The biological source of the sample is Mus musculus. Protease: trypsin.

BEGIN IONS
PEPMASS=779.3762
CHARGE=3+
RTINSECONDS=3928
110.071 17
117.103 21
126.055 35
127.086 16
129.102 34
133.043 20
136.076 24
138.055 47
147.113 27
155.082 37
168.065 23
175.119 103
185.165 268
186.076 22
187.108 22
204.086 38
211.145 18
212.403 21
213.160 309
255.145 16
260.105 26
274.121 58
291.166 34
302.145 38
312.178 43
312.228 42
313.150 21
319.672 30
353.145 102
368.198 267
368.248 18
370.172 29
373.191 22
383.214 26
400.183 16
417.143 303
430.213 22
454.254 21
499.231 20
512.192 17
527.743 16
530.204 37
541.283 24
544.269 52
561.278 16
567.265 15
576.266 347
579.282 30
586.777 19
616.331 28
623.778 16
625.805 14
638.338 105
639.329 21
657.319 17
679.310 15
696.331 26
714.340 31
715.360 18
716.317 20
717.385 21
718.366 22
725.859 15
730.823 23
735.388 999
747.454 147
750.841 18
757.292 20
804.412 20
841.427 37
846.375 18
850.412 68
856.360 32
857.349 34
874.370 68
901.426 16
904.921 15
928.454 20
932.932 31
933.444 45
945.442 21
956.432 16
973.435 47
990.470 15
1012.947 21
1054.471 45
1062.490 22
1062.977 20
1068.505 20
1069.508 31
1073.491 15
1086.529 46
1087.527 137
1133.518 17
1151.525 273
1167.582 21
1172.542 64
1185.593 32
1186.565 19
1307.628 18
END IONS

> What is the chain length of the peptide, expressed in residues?
23 residues long.

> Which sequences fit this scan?
LVVC[Carbamidomethyl]GPSQSTGVPGM[Oxidation]DPPSAAHR
Conf.: secure

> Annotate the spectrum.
{"110.071": "H immonium", "127.086": "internal GP-CO", "133.043": "C(cam) immonium", "155.082": "internal GP", "175.119": "y1", "185.165": "a2", "213.160": "b2", "260.105": "internal VC[Carbamidomethyl]", "312.178": "y2", "312.228": "b3", "313.150": "internal PSQ", "319.672": "y6++", "368.198": "y7++", "370.172": "internal GPSQ", "383.214": "y3", "400.183": "internal PSQS", "417.143": "internal PGM[Oxidation]D", "454.254": "y4", "499.231": "y9++", "527.743": "y10++", "541.283": "y5", "544.269": "y11-CH4SO++", "561.278": "internal PPSAAH", "567.265": "y11-H2O++", "576.266": "y11++", "625.805": "y12++", "638.338": "y6", "717.385": "y7-H2O", "718.366": "y7-NH3", "735.388": "y7", "841.427": "b8", "850.412": "y8", "928.454": "b9", "932.932": "y19++", "990.470": "y10-CH4SO", "1012.947": "y20++", "1054.471": "y10", "1062.490": "y21++", "1068.505": "b11-H2O", "1069.508": "b11-NH3", "1086.529": "b11", "1087.527": "y11-CH4SO", "1133.518": "y11-H2O", "1151.525": "y11", "1167.582": "b12-H2O", "1185.593": "b12"}

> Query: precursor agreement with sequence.
Calc. m/z 779.3756, error +0.8 ppm.

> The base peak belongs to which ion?
The ion observed at m/z 735.388 is y7. It represents the last 7 residues (PPSAAHR), charge 1+.